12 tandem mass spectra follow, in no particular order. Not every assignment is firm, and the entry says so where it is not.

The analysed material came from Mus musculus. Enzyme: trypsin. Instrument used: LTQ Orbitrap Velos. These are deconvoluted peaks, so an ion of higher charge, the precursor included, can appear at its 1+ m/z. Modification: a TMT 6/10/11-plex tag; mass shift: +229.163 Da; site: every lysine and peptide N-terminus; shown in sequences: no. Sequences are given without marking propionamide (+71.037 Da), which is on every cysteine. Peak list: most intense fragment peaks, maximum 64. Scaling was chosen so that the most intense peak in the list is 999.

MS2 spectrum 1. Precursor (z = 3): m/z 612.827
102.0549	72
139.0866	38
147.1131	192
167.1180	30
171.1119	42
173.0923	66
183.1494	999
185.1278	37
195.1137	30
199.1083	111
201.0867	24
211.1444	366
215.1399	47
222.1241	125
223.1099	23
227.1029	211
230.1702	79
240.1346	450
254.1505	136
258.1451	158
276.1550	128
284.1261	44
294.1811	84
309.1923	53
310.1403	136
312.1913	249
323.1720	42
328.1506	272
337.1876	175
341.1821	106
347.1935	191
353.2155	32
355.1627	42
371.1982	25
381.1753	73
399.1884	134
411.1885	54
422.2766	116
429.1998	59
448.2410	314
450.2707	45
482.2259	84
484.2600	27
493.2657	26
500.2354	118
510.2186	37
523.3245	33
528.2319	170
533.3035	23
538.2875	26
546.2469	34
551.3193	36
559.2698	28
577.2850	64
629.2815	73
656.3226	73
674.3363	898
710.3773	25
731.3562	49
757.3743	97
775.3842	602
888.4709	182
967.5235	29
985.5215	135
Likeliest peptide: unidentified

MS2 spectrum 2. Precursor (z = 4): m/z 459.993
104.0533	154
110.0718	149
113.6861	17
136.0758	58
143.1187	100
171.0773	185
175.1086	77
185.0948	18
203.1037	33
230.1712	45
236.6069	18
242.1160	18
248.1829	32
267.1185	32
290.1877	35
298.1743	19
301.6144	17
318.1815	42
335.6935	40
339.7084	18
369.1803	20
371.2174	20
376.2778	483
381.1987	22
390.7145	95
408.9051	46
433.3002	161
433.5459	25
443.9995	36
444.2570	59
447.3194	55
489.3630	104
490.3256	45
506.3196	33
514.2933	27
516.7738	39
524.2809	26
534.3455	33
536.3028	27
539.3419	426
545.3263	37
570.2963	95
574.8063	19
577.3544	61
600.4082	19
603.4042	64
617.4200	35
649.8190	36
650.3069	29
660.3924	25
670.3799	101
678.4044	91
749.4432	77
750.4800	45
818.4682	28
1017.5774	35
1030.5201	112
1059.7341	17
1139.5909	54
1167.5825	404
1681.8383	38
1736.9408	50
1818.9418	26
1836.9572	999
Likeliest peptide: no confident match

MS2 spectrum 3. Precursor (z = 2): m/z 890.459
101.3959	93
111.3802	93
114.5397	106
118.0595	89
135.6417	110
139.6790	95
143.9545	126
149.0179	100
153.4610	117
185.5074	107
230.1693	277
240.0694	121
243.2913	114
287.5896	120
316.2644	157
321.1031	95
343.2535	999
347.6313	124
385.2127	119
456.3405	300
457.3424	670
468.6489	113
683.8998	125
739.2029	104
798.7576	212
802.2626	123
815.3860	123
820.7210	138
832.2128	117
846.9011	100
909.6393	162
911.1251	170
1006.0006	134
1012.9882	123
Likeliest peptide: unknown

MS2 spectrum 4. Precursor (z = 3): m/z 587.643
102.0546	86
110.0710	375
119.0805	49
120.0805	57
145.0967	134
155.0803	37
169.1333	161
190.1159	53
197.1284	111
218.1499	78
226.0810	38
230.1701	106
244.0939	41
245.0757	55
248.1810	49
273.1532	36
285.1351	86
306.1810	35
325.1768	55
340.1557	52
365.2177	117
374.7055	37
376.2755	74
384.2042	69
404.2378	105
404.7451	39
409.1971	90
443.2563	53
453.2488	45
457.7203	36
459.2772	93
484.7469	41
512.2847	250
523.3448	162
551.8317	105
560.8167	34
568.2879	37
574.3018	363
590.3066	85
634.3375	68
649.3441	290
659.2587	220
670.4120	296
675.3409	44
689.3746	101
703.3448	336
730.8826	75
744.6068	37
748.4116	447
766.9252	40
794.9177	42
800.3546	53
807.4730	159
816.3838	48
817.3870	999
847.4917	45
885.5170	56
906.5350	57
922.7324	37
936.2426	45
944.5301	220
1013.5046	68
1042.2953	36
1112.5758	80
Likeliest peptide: not identified

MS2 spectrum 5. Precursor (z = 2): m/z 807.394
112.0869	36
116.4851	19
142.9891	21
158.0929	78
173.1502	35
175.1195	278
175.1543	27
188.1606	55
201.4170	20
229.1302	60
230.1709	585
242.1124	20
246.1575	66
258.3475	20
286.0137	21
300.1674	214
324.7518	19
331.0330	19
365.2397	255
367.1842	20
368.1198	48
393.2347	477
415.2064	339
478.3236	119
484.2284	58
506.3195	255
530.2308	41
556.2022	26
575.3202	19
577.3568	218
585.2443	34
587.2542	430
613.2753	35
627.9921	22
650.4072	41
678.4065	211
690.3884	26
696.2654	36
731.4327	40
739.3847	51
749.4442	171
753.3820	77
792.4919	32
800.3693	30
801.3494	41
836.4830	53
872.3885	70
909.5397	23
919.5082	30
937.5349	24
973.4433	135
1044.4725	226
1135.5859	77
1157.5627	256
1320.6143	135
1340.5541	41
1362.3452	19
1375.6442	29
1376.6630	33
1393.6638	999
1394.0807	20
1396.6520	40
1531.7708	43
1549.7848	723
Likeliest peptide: unassigned

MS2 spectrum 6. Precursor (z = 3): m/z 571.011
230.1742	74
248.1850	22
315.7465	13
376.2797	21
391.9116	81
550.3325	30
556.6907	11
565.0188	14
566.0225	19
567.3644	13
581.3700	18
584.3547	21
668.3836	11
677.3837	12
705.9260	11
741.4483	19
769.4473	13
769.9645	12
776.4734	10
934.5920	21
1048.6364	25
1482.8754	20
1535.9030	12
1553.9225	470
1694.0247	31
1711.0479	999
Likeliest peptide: AKFENLCK - 90%
Elemental formula: C69[13C]12H134N15[15N]3O19S | Explained intensity: 61%
Identified fragments: 376.28 -> y1; 550.33 -> y2; 705.93 -> y7++; 934.59 -> b4; 1048.64 -> b5; 581.37 -> b6++; 668.38 -> b7++; 565.02 -> precursor-H2O+++; 1711.05 -> precursor; 230.17 -> cleaved tag

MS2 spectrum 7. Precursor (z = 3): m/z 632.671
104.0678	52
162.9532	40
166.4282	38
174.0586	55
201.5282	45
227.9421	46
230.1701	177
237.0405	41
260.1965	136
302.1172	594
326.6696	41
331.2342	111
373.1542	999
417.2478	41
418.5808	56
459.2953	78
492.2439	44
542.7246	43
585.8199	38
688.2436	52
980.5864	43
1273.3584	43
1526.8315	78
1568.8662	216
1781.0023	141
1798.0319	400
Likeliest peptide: not identified

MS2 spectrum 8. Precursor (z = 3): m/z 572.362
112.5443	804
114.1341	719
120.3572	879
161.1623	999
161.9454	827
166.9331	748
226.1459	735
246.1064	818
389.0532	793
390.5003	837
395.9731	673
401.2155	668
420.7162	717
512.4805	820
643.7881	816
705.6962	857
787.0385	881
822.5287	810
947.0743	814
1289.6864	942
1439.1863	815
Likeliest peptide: no confident match

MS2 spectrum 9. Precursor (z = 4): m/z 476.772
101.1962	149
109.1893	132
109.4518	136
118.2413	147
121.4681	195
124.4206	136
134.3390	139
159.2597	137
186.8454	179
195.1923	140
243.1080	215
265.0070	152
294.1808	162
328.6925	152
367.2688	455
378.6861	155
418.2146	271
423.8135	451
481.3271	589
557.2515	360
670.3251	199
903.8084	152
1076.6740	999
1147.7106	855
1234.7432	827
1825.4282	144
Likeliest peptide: no confident match

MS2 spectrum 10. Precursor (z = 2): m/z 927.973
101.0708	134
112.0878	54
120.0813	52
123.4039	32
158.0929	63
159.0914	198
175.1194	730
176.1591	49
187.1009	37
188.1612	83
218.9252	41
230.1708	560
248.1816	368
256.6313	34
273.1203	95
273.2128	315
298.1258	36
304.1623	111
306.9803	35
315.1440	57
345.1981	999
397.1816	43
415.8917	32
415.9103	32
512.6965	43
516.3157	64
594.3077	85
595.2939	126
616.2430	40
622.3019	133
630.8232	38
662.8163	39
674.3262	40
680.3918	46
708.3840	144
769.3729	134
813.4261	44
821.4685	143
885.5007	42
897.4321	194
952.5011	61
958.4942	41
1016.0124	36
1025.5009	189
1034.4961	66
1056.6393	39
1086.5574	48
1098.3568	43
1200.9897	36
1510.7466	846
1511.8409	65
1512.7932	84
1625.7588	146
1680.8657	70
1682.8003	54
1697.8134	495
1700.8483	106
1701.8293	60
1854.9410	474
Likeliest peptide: DYSLIMQTLQEER - 50%
Identified fragments: 175.12 -> y1; 304.16 -> y2; 1034.50 -> y8; 1510.75 -> y12; 345.20 -> b1; 595.29 -> b3; 708.38 -> b4; 821.47 -> b5; 952.50 -> b6; 1680.87 -> b12; 158.09 -> y1-NH3; 1854.94 -> precursor; 101.07 -> Imm-Q; 112.09 -> Imm-R-NH3; 230.17 -> cleaved tag

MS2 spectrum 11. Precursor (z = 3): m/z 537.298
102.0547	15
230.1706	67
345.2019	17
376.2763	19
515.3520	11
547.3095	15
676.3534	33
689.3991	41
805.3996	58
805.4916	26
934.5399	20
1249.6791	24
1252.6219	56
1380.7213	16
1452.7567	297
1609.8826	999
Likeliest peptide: MSVEEVCRK - 99%
Elemental formula: C62[13C]8H122N16[15N]2O20S2 | Explained intensity: 78%
Identified fragments: 376.28 -> y1; 805.49 -> y4; 934.54 -> y5; 1249.68 -> y8; 547.31 -> b3; 676.35 -> b4; 805.40 -> b5; 515.35 -> y2-NH3; 689.40 -> y3-NH3; 345.20 -> y3-NH3++; 1609.88 -> precursor; 102.05 -> Imm-E; 230.17 -> cleaved tag

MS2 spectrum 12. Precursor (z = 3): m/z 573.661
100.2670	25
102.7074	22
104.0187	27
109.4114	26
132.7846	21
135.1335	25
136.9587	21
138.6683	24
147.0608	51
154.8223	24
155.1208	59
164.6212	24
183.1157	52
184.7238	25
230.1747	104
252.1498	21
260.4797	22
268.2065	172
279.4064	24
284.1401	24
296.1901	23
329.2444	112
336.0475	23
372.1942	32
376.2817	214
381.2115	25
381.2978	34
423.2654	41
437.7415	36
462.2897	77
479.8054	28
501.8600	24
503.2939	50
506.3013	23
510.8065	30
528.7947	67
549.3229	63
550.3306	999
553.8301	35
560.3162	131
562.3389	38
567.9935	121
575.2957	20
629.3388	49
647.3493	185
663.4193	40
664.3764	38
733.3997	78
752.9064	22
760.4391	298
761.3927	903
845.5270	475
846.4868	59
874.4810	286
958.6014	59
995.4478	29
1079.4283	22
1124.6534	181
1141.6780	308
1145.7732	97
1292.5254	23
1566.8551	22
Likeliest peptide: none found